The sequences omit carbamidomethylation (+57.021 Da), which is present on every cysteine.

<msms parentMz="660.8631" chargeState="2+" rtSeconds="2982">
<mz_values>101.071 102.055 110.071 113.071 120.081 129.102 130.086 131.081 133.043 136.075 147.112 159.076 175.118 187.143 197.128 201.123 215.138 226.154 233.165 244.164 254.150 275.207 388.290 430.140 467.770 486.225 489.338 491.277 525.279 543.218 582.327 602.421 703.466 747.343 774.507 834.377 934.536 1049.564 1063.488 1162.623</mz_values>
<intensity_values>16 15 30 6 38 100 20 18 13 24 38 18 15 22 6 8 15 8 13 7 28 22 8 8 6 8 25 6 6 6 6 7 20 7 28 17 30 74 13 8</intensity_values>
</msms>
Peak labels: y1-18 at 129.102, y9 at 1049.564, y1 at 147.112, y8 at 934.536, b3-18 at 254.150, y7 at 774.507, y4 at 489.338, internal-TI-28 at 187.143, y2 at 275.207, y1-17 at 130.086, y6 at 703.466, a2 at 131.081, b2 at 159.076, internal-TI at 215.138, C(cam) immonium at 133.043, y3 at 388.290, y5 at 602.421, a3 at 244.164, y8(2+) at 467.770, internal-TI-18 at 197.128
Candidate: GTIDCATITIKK - 99%
PTMs: only the fixed ones
Calculated monoisotopic mass: 1319.7119 Da
Backbone bonds with an ion: 10 of 11
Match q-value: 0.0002
Source protein: SLC25A20_29 (MEDL_25541, A0A8S3RPJ2)
Location: 51-62
Taxon: Mytilus edulis
Stretches of unproven order: G1-T2

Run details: The sample analysed here came from Mytilus edulis. Experimental condition: material: digestive gland mitochondria; extract: phosphoprotein enrichment; treatment: hypoxia-reoxygenation (10 min anoxia, 15 min reoxygenation). The digestion used trypsin. For these measurements the instrument was Q Exactive.